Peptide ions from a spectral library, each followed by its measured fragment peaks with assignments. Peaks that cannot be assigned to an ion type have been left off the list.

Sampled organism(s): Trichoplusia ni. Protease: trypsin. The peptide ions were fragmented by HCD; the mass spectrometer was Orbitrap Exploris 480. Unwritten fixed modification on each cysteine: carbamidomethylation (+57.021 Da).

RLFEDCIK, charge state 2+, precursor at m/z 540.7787
120.081	11	Imm-F
129.102	44	y_1-H2O
130.086	45	y_1-NH3
133.043	35	Imm-C(cam)
147.113	55	y_1
260.196	11	y_2
331.169	5	b_5^2
411.185	4	b_6^2
417.261	7	b_3
420.225	12	y_3
532.266	16	parent-NH3^2
535.252	5	y_4
546.303	20	b_4
644.305	8	b_5-NH3
661.331	100	b_5
793.367	16	a_6
804.333	8	b_6-NH3
811.372	5	y_6
821.360	70	b_6
906.449	49	y_7-H2O
924.457	4	y_7
934.449	18	b_7
Probability: 99%

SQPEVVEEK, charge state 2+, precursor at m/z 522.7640
129.102	25	y_1-H2O
130.086	10	y_1-NH3
147.113	24	y_1
198.088	6	b_2-H2O
199.071	7	b_2-NH3
199.108	9	PE-CO internal
216.098	50	b_2
227.103	22	PE internal
229.118	7	EV internal
258.145	10	y_2-H2O
276.155	21	y_2
326.172	41	PEV internal
387.188	14	y_3-H2O
405.198	11	y_3
415.219	41	y_7^2
425.239	13	PEVV internal
504.267	21	y_4
554.281	11	PEVVE internal
603.332	31	y_5
683.323	9	PEVVEE internal
714.365	7	y_6-H2O
732.378	15	y_6
829.431	100	y_7
Probability: 99%